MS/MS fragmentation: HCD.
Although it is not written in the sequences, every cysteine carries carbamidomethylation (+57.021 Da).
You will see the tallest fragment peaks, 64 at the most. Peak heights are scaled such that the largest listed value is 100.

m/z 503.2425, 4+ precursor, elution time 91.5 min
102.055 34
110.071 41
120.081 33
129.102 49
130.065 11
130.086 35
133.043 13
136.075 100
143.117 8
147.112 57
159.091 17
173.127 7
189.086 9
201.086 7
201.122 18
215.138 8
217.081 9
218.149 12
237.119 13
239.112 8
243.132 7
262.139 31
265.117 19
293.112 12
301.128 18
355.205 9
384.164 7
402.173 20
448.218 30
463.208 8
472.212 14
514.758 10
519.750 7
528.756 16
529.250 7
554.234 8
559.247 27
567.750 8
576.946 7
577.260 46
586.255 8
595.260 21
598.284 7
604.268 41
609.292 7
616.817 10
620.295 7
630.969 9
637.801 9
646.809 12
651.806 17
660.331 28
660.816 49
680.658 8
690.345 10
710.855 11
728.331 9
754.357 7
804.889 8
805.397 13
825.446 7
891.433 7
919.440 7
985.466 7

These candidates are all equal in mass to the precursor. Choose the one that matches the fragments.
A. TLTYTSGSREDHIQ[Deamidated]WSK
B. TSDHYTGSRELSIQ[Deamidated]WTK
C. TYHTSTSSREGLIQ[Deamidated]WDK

C (TYHTSTSSREGLIQ[Deamidated]WDK). The b and y ions that match come to 2 for A, 3 for B and 13 for C.

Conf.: firm
Assignments: y1 +K = 147.112, y2 +D = 262.139, y3 +W = 448.218, y4 +Q[Deamidated] = 577.260, y5 +I = 690.345, y10++ = 616.817, y11++ +S = 660.331, y12++ +T = 710.855, y14++ +TS = 804.889, b2 +TY = 265.117, b3 +H = 402.173, b11++ = 604.268, b12++ +L = 660.816, y1-H2O = 129.102, y1-NH3 = 130.086, y4-H2O = 559.247, b3-H2O = 384.164, b11-H2O++ = 595.260, b12-H2O++ = 651.806, a2 = 237.119, int(TS) = 189.086, int(IQ[Deamidated]-CO) = 215.138, int(HT) = 239.112, int(IQ[Deamidated]) = 243.132, int(YH) = 301.128, immonium E = 102.055, immonium H = 110.071, immonium Y = 136.075, immonium W = 159.091, y14++ M+1 = 805.397